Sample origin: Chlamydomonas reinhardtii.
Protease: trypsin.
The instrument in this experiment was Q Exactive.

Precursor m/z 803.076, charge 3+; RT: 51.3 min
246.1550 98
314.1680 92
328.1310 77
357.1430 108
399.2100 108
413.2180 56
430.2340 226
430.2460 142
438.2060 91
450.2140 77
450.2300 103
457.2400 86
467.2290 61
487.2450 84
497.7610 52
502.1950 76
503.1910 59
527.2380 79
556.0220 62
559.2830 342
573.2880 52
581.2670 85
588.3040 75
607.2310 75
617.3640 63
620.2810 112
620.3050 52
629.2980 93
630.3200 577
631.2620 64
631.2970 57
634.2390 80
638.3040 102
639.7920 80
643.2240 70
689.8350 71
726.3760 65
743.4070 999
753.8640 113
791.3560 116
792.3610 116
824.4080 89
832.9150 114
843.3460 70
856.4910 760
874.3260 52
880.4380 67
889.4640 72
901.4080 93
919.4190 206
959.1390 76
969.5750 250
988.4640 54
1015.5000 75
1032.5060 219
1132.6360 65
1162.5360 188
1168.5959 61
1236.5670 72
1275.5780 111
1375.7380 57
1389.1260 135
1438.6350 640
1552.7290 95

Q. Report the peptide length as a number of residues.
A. Residues: 24.

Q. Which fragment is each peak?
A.
743.4070	y7
856.4910	y8
1438.6350	b15
630.3200	y6
559.2830	y5
969.5750	y9
1032.5060	b12
919.4190	b11
430.2460	y4
791.3560	b10
792.3610	b10 isotope
1275.5780	b14
246.1550	y2
901.4080	b11-H2O
502.1950	b7-H2O
607.2310	b8
726.3760	y7-NH3
1132.6360	y10
1375.7380	y12
413.2180	y4-NH3

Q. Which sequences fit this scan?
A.
1. SGGSSSGSALQLENYLLLAEPSAR 0.99

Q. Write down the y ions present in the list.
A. y2, y4, y5, y6, y7, y8, y9, y10 and y12.

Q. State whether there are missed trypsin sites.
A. No, none.

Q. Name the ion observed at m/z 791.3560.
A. m/z 791.3560 corresponds to b10, i.e. the first 10 residues (SGGSSSGSAL), charge 1+.

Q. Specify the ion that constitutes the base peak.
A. m/z 743.4070 is labelled y7, which refers to the last 7 residues (LAEPSAR), charge 1+.